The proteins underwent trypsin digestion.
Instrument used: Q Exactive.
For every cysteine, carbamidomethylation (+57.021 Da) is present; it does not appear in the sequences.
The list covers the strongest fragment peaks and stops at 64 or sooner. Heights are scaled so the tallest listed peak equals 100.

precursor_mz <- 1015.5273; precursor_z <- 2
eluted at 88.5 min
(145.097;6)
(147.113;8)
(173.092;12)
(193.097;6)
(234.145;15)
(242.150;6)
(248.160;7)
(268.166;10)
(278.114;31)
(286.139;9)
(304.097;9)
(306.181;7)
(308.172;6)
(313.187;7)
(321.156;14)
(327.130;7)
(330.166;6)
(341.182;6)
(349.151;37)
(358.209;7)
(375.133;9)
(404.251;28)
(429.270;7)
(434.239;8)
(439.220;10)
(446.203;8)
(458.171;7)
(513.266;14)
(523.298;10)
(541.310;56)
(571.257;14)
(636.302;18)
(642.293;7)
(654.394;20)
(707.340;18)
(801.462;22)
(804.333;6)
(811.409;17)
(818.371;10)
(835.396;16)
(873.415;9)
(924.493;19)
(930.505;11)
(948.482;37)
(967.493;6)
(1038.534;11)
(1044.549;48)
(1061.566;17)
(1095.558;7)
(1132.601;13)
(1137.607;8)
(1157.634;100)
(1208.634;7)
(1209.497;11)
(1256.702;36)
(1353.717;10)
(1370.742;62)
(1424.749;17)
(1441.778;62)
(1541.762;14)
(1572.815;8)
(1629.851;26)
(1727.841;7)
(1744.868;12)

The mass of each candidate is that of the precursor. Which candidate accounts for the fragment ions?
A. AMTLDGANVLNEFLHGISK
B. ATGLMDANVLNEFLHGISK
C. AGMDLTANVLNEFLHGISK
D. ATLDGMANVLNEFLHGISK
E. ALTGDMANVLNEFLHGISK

D

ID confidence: 99%
Fragment ions: {"y1": 147.113, "y2": 234.145, "y4": 404.251, "y5": 541.310, "y6": 654.394, "y7": 801.462, "y8": 930.505, "y9": 1044.549, "y10": 1157.634, "y11": 1256.702, "y12": 1370.742, "y13": 1441.778, "y14": 1572.815, "y15": 1629.851, "y16": 1744.868, "b2": 173.092, "b9": 873.415, "y5-H2O": 523.298, "y12-NH3": 1353.717, "y13-NH3": 1424.749, "y16-NH3": 1727.841, "b3-H2O": 268.166, "b6-H2O": 571.257, "b7-H2O": 642.293, "a2": 145.097, "internal-LDG": 286.139, "internal-DGM": 304.097, "internal-LHG": 308.172, "internal-TLD": 330.166, "internal-DGMA": 375.133}